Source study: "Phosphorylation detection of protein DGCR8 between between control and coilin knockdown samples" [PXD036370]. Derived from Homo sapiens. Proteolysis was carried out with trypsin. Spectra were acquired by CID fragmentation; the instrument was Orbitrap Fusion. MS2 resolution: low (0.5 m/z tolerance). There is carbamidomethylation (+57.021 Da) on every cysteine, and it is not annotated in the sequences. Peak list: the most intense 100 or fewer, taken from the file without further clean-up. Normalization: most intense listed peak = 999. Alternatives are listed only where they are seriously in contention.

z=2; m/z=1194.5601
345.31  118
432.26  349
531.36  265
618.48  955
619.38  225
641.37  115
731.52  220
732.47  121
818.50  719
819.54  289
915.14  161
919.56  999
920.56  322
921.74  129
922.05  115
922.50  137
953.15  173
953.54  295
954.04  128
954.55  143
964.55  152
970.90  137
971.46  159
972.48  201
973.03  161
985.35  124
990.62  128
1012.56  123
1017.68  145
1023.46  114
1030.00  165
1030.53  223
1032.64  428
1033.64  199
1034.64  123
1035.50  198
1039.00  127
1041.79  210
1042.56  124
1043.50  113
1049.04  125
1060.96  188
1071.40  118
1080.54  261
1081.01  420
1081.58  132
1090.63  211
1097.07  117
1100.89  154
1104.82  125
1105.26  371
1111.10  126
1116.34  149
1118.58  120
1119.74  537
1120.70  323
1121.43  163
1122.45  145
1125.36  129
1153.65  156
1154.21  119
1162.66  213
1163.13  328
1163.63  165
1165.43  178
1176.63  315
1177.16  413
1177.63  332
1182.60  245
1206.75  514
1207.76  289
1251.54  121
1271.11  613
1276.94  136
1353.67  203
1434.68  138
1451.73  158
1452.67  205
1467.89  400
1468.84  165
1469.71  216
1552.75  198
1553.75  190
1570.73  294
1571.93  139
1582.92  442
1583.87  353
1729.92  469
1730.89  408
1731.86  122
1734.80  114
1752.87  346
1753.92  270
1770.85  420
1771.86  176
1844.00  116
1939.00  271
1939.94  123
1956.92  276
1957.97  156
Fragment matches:
mz,ion
345.31,y3 +TPK
432.26,y4 +S
531.36,y5 +V
618.48,y6 +S
731.52,y7 +L
818.50,y8 +S
919.56,y9 +T
1032.64,y10 +L
1119.74,y11 +S
1206.75,y12 +S
1353.67,y13 +M[+15.9949]
1467.89,y14 +N
1582.92,y15 +D
1729.92,y16 +M[+15.9949]
922.05,y17 2+ +L
1080.54,y20 2+ +TDT
1035.50,b9
1182.60,b10 +M[+15.9949]
1469.71,b13 +SSL
1570.73,b14 +T
1770.85,b16 +SL
1956.92,b18 +SV
641.37,b6-H2O
1165.43,b10-NH3
1251.54,b11-H2O
1451.73,b13-H2O
1452.67,b13-NH3
1552.75,b14-H2O
1752.87,b16-H2O
1939.00,b18-H2O
619.38,y6 isotope
732.47,y7 isotope
819.54,y8 isotope
920.56,y9 isotope
1033.64,y10 isotope
1120.70,y11 isotope
1207.76,y12 isotope
1468.84,y14 isotope
1571.93,b14 isotope
1583.87,y15 isotope
1730.89,y16 isotope
1753.92,b16-H2O isotope
1771.86,b16 isotope
1957.97,b18 isotope
Sequence: DLTDTLM[+15.9949]DNM[+15.9949]SSLTSLSVSTPK, probability 0.99
Chemical formula: C97H166N24O41S2
Theoretical neutral mass: 2387.1084 Da
Mass error: -1.1 ppm
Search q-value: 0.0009
Protein: SCY1-like protein 2 (SCYL2, Q6P3W7)
Neutral mass: 2387.106 Da
Order not shown by the fragments: D1-L2, T3-T5, T20-K22